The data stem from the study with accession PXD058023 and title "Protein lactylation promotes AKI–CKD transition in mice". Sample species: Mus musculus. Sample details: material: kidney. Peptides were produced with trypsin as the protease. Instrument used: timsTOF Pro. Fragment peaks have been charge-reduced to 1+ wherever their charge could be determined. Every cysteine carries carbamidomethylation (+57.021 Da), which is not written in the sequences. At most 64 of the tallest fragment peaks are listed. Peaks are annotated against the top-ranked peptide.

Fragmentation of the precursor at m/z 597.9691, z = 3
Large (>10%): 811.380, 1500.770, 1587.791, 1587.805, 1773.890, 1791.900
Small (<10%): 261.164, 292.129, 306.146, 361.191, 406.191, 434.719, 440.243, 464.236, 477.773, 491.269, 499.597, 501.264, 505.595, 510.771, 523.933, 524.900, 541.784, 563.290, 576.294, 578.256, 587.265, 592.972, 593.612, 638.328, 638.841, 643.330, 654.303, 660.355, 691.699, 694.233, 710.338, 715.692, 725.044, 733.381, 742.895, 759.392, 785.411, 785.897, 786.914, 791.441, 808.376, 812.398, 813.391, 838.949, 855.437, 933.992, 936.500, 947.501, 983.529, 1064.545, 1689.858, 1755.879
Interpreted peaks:
mz,ion
710.338,y6
811.380,y7
406.191,y7++
638.328,y10++
1500.770,y12
1587.805,y13
292.129,b3
654.303,b6
434.719,b7++
491.269,b8++
541.784,b9++
785.411,y13-H2O++
785.897,y13-NH3++
1064.545,b9-H2O
576.294,b10-H2O++
1791.900,prec
791.441,PQHK(hib)IT internal
Call: GFSPQHK(hib)ITSFEEAK
Est. probability: 90%
Elemental formula: C81H122N20O26; Theoretical neutral mass: 1790.8839 Da; Share of listed intensity explained: 66%; Bond coverage: 7 of 14